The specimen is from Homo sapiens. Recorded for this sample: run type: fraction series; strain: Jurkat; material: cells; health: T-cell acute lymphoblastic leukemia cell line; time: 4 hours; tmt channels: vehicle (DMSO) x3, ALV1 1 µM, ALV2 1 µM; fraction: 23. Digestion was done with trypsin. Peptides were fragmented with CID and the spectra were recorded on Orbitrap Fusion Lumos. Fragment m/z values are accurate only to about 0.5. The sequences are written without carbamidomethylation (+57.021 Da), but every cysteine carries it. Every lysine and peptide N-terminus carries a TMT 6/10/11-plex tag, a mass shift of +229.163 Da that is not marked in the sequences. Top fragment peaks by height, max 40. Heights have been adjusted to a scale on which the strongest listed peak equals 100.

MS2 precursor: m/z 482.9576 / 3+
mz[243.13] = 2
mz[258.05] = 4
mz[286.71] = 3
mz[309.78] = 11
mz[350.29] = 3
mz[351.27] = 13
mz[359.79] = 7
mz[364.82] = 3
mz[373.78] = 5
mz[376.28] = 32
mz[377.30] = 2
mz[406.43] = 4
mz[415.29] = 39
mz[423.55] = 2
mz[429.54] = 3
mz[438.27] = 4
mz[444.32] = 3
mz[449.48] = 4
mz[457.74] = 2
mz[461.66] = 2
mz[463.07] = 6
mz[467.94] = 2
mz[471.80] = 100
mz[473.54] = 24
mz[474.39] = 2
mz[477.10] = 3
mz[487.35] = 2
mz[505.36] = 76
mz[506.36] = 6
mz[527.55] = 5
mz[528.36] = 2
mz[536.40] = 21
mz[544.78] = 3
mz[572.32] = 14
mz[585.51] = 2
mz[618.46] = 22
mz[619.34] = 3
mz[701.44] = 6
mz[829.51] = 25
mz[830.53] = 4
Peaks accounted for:
- y1 +K, 376.28
- y2 +E, 505.36
- y3 +L, 618.46
- y3 2+, 309.78
- y4 2+ +Q, 373.78
- y5 2+ +E, 438.27
- b2 +TL, 444.32
- b3 +Q, 572.32
- b4 +E, 701.44
- b4 2+, 351.27
- b5 +Q, 829.51
- b5 2+, 415.29
- b6 2+ +L, 471.80
- b7 2+ +E, 536.40
- y1 M+1, 377.30
- y2 M+1, 506.36
- y3 M+1, 619.34
- b5 M+1, 830.53
Possible sequences: {"TLQEQLEK": "99%"}
PTMs: only the fixed ones
Precursor mass error: +1.0 ppm
Explained intensity: 81%
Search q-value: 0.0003
Source protein: Pinin (PNN, Q9H307)
Species: Homo sapiens